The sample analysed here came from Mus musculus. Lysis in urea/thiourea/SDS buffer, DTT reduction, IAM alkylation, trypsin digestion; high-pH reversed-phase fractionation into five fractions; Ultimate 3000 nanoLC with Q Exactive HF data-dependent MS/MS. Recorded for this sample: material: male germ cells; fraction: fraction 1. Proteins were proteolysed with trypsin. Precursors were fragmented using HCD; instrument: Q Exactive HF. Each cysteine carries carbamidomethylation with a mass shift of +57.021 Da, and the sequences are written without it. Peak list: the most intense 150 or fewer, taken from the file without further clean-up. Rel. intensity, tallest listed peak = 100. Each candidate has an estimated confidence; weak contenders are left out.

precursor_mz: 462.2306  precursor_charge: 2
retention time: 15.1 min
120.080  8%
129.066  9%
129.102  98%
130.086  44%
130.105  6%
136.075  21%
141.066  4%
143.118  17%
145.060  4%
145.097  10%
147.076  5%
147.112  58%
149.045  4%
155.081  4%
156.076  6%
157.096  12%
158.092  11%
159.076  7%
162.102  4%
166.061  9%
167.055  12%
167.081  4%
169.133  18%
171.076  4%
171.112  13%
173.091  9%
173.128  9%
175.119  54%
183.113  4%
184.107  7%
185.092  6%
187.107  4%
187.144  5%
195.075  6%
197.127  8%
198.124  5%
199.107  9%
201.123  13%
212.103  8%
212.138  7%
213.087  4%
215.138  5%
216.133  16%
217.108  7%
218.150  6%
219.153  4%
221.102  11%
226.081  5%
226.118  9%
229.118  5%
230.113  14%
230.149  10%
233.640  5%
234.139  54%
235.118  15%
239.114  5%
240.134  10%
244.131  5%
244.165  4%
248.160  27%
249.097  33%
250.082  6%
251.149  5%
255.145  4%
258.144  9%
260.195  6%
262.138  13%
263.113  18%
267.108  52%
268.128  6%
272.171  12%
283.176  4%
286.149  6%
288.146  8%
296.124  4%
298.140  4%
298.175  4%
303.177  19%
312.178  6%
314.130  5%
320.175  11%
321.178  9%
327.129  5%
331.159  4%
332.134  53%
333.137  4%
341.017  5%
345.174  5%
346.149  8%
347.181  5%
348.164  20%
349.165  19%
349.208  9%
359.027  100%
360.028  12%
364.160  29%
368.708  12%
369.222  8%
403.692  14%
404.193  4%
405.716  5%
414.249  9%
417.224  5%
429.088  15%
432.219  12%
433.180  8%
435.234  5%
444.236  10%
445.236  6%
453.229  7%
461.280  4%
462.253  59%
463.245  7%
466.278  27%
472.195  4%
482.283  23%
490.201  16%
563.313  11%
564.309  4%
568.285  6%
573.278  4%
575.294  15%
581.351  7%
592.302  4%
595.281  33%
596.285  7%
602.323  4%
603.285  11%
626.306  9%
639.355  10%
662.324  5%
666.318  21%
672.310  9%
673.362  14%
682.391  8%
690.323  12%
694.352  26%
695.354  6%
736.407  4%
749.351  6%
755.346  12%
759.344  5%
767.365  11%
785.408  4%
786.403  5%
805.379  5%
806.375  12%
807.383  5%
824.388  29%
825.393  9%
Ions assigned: 175.119 y1 +R, 303.177 y2 +Q, 432.219 y3 +E, 595.281 y4 +Y, 666.318 y5 +A, 767.365 y6 +T, 824.388 y7 +G, 157.096 b2 +VG, 258.144 b3 +T, 749.351 b7, 158.092 y1-NH3, 286.149 y2-NH3, 806.375 y7-H2O, 403.692 y7-H2O^2, 240.134 b3-H2O, 129.102 a2, 230.149 a3, 453.229 parent-H2O^2, 212.103 int. GTA-H2O, 230.113 int. GTA, 136.075 imm(Y), 130.105 a2+i, 404.193 y7-H2O^2+i, 596.285 y4+i, 807.383 y7-H2O+i, 825.393 y7+i
Leading candidate: VGTAYEQR
Probability: 99%
Mods: none | Monoisotopic mass: 922.4508 Da | Bonds covered: 7 of 7 | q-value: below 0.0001 | Protein: WD repeat-containing protein WRAP73 (Wrap73, Q9JM98) | Species: Mus musculus | Order taken from the database: none